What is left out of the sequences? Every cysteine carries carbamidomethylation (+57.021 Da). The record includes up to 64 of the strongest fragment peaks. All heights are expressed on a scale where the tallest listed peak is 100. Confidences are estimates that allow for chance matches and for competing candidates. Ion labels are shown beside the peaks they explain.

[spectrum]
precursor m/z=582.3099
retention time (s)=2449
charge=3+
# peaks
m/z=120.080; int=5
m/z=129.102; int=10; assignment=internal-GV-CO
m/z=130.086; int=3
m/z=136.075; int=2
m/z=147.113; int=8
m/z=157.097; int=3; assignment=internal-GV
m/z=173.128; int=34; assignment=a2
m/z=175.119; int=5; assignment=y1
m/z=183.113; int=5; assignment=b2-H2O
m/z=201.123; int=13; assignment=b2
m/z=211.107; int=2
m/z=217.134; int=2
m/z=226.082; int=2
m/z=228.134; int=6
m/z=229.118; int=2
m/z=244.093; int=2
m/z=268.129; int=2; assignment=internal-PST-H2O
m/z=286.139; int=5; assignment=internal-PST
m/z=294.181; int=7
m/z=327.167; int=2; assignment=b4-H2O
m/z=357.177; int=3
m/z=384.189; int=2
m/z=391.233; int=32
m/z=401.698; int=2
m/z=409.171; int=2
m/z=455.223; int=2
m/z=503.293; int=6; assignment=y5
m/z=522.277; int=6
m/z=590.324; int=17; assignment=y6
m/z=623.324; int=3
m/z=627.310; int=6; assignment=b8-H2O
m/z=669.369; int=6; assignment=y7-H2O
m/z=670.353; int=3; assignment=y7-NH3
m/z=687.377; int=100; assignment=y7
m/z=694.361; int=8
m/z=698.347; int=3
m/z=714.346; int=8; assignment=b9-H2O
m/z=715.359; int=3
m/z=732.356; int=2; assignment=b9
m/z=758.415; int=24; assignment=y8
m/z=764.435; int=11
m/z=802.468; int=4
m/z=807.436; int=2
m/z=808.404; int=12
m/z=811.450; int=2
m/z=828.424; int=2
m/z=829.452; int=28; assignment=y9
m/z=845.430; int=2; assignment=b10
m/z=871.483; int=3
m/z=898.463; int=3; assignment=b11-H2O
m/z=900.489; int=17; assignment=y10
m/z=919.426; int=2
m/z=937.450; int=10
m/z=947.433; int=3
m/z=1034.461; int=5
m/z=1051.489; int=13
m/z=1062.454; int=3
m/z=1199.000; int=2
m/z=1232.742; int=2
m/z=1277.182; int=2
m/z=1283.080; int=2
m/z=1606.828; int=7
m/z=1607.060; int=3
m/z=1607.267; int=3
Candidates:
1. TVSGVSGGSLAAAPSTAGVR (highly likely)
Elemental formula: C72H125N23O27; Calculated mass: 1743.9115 Da; Precursor error: -2.1 ppm; Protein: Putative histone h1/h5 (G4V6K8)
Apparently also in the isolation window: INENATMPFK (2+), giving y1 147.113, b2 228.134, y2 294.181, b3 357.177, y3 391.233, y4 522.277, y5 623.324, y6 694.361, y7 808.404, y8 937.450, y9 1051.489

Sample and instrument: Species sampled: Schistosoma mansoni. The sample: material: esophageal fragment of adult worm; time: adult, 45 days after mouse infection. Peptides were produced with trypsin as the protease. Run on Q Exactive HF.